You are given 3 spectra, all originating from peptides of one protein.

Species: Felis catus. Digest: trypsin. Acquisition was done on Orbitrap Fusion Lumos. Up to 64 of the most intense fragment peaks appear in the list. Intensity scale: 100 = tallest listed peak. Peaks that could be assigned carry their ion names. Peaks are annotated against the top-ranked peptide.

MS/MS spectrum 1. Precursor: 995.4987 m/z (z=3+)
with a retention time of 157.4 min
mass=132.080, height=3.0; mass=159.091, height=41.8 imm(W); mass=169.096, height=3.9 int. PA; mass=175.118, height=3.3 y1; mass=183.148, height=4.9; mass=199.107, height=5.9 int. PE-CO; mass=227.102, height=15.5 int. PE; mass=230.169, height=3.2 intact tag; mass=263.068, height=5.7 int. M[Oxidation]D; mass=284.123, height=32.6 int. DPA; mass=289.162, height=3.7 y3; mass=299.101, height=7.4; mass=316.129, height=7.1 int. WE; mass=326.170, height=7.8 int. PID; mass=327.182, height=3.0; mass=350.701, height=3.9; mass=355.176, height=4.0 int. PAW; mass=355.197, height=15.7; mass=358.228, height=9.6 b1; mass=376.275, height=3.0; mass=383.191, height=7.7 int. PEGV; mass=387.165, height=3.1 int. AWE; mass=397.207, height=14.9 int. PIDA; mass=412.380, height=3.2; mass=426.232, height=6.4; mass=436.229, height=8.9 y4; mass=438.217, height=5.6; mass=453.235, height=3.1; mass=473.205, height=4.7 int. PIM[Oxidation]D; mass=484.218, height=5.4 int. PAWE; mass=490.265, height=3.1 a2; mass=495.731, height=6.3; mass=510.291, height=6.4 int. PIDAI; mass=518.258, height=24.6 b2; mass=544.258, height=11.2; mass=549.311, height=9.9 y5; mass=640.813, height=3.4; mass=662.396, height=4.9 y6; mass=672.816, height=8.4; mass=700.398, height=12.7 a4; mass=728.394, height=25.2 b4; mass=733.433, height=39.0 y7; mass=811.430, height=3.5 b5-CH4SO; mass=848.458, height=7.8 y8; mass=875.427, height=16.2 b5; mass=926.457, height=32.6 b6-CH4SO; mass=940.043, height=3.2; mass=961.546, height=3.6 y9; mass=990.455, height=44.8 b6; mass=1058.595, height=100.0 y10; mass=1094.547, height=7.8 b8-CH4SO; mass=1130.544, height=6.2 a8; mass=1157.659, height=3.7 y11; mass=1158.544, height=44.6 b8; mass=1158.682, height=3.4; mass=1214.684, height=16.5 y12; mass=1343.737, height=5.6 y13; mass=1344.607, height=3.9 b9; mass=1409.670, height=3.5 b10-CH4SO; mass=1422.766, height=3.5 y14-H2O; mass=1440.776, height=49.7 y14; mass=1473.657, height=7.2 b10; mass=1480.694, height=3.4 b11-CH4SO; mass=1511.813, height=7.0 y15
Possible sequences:
* [TMT6plex]-QC[Carbamidomethyl]PIM[Oxidation]DPAWEAPEGVPIDAIIFGGR | 0.99

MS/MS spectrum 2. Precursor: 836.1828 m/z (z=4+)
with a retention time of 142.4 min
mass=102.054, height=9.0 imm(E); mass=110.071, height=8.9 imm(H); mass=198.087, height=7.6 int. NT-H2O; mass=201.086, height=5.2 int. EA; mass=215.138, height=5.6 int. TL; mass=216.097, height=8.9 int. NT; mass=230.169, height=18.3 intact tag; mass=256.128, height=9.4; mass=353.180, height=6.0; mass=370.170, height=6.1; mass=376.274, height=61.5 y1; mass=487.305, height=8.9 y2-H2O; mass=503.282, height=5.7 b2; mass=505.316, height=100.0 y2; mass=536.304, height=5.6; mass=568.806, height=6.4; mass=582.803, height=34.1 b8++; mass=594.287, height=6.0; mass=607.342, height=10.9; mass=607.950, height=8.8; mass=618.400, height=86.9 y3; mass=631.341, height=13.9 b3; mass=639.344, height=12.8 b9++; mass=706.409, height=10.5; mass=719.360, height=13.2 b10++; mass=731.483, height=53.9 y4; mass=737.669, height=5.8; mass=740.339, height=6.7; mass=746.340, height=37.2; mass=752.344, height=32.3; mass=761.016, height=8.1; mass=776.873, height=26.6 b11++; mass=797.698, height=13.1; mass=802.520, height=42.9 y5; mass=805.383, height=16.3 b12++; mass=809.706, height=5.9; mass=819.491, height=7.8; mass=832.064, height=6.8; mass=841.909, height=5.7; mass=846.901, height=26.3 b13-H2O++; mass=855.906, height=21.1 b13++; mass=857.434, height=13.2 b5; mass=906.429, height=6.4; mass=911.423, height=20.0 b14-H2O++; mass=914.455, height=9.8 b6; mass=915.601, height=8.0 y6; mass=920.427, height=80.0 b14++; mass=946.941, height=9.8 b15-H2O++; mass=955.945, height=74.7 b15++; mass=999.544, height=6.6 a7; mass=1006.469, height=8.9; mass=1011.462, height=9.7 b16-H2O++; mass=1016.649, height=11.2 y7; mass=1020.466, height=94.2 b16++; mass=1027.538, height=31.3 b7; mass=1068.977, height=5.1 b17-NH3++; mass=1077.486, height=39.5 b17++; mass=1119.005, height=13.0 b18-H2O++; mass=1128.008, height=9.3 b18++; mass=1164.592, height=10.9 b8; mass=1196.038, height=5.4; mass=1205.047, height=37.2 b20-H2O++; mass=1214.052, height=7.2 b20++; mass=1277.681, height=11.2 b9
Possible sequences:
* [TMT6plex]-LC[Carbamidomethyl]QPEGIHIC[Carbamidomethyl]DGTEAENTATLALLEK[TMT6plex] | 0.99

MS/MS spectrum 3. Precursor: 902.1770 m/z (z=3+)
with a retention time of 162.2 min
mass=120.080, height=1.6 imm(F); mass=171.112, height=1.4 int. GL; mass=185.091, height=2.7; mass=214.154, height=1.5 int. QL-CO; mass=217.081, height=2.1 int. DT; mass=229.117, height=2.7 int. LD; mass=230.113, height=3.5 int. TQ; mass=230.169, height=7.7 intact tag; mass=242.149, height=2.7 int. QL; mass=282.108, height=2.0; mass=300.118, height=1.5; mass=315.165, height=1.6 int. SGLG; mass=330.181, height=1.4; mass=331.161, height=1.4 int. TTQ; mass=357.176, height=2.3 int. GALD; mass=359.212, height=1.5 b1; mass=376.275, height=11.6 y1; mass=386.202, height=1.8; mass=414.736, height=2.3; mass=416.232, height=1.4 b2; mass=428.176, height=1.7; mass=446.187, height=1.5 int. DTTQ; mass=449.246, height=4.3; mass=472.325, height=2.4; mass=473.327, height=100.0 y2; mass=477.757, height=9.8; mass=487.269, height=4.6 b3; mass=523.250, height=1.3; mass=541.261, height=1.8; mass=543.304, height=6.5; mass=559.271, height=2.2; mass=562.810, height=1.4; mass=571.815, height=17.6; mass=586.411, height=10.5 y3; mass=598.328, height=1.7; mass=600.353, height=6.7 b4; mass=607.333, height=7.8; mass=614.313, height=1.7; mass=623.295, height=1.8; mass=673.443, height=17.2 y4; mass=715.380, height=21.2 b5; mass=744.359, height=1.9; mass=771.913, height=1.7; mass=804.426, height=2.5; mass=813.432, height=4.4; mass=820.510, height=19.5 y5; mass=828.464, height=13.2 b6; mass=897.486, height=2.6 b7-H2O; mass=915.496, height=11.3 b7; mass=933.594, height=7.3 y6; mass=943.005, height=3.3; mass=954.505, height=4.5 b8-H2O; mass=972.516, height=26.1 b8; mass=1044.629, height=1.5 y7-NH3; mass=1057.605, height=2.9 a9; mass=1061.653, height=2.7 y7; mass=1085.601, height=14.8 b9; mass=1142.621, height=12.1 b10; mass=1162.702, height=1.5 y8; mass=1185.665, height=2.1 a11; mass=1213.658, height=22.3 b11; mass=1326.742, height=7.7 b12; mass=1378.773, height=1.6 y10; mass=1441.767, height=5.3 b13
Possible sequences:
* [TMT6plex]-EGALDLSGLGAIDTTQLFSLPK[TMT6plex] | 0.99

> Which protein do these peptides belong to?
phosphoenolpyruvate carboxykinase (GTP) (PCK2, A0ABI7ZXR9).

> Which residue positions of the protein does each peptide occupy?
LCQPEGIHICDGTEAENTATLALLEK (54-79), QCPIMDPAWEAPEGVPIDAIIFGGR (430-454), EGALDLSGLGAIDTTQLFSLPK (579-600).

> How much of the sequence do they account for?
The peptides cover 73 of the 640 residues, i.e. 11%.